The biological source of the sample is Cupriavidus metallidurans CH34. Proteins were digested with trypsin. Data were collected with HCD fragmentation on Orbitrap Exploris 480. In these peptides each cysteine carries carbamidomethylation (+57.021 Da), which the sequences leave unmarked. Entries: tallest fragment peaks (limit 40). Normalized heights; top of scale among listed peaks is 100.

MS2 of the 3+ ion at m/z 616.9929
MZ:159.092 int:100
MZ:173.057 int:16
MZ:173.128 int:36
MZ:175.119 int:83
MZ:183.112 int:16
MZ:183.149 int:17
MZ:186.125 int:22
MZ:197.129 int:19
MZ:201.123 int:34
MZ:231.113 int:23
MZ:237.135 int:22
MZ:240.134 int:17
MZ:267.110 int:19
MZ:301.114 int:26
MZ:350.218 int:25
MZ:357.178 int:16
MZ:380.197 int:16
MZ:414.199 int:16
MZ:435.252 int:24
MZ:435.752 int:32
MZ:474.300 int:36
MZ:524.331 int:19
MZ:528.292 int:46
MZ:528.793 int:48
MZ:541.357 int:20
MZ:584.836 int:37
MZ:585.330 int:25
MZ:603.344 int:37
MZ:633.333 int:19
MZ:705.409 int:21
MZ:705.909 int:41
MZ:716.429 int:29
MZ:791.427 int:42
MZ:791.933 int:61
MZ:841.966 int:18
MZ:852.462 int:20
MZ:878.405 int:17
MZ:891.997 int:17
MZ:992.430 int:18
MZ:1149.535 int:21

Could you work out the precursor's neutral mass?
Neutral mass = 3 × (m/z − 1.00728) = 1847.957 Da.

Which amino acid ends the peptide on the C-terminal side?
It is arginine (R).

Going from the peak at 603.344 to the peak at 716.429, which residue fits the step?
Subtraction gives 113.085, which matches the residue mass of leucine or isoleucine (L/I) (113.084).

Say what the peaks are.
175.12 is y1; 474.30 is y4; 603.34 is y5; 716.43 is y6; 237.14 is b2; 350.22 is b3; 240.13 is b4^2+; 633.33 is b6; 585.33 is y5-H2O; 159.09 is W immonium

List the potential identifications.
VHIEPGWENALESVLR
Posterior probability: 99%

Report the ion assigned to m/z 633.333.
Peak m/z 633.333 -> b6: the first 6 residues (VHIEPG), charge 1+.

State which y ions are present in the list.
y1, y4, y5 and y6.

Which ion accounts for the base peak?
Peak at m/z 159.092, assigned W immonium: the immonium ion of tryptophan.

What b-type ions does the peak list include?
b2, b3, b4 and b6.